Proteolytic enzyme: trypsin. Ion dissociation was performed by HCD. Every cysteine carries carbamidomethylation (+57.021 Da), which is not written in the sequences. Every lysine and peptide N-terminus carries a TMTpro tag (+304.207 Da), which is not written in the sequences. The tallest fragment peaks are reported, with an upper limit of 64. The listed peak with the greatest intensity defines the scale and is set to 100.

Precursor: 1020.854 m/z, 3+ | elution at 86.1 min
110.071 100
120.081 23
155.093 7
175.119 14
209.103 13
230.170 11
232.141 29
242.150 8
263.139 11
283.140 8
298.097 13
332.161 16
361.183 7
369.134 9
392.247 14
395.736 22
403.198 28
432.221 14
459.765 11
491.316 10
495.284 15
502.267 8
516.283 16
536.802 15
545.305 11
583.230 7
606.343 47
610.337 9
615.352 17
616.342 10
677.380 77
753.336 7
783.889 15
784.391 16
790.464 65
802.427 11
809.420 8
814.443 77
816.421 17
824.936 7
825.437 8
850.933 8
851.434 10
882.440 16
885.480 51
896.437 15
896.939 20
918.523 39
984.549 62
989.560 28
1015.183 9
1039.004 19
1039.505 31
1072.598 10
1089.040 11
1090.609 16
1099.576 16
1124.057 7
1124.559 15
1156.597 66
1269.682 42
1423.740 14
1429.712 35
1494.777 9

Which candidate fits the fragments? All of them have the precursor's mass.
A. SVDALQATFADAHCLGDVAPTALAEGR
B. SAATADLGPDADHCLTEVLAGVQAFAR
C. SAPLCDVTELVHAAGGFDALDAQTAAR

A fits best.

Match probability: 99%
Fragment annotation:
110.071: immonium H
677.380: b4
814.443: y8
1156.597: y12
790.464: b5
984.549: y10
885.480: y9
606.343: b3
1269.682: y13
918.523: b6
1429.712: y14
1039.505: b17²⁺ iso1
232.141: y2
989.560: b7
120.081: immonium F
896.939: b14²⁺ iso1
1039.004: b17²⁺
816.421: b13²⁺
1099.576: y11
784.391: y15²⁺ iso1
1090.609: b8
1124.559: b19²⁺ iso1
896.437: b14²⁺
783.889: y15²⁺
175.119: y1
1423.740: b11
432.221: y4
392.247: b1
298.097: internal-HC
209.103: internal-AH
545.305: y5
1072.598: b8-H2O
491.316: b2
616.342: y6
1494.777: b12
1015.183: precursor-NH3³⁺
369.134: internal-AHC
242.150: internal-LQ
1124.057: b19²⁺
361.183: y3